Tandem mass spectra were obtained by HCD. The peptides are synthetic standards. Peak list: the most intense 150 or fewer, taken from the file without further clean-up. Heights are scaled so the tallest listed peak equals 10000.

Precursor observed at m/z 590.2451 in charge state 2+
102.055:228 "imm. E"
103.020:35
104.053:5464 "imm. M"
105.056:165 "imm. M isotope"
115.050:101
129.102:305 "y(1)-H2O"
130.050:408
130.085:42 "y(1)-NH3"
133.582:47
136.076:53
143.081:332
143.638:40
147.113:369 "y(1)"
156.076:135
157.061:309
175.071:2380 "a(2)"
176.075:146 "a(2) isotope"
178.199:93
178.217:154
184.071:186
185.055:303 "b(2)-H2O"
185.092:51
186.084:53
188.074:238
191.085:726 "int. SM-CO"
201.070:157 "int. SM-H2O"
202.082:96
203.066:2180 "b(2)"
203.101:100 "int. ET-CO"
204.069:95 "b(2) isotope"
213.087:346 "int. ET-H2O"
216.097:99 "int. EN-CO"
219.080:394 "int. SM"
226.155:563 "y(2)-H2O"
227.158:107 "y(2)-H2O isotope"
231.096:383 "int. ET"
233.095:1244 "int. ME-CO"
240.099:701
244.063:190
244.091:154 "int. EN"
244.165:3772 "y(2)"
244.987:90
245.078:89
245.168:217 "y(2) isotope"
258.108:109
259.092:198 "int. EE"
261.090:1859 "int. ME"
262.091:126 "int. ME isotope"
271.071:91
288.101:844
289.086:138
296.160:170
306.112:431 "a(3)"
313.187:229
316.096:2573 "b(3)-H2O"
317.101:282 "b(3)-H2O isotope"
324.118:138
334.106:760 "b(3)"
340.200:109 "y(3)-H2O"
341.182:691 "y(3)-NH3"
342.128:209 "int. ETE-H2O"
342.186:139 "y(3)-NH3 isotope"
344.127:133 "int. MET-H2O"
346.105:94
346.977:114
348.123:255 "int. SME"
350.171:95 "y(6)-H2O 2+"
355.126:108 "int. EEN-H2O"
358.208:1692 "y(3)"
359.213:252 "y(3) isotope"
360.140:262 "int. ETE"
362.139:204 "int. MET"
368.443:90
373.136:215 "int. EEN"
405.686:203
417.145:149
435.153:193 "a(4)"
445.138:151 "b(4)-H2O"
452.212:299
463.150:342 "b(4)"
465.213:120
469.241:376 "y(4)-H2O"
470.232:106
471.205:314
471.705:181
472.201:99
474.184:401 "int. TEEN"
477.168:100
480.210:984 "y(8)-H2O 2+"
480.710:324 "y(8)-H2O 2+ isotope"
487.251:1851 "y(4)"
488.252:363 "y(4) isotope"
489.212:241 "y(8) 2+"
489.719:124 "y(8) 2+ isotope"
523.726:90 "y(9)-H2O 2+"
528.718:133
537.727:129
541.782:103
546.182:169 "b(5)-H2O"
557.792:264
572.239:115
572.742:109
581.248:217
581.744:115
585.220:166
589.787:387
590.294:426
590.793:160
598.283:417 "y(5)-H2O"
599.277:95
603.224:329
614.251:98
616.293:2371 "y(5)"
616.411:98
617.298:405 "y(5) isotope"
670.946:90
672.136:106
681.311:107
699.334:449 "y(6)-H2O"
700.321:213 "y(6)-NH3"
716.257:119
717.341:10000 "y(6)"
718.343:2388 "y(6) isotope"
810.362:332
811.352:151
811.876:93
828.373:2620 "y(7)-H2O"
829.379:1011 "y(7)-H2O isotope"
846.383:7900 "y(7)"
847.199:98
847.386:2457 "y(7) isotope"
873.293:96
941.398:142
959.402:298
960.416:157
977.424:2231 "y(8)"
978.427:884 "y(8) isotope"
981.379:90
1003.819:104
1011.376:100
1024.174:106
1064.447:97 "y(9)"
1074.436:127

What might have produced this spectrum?
DSMETEENPK [99%]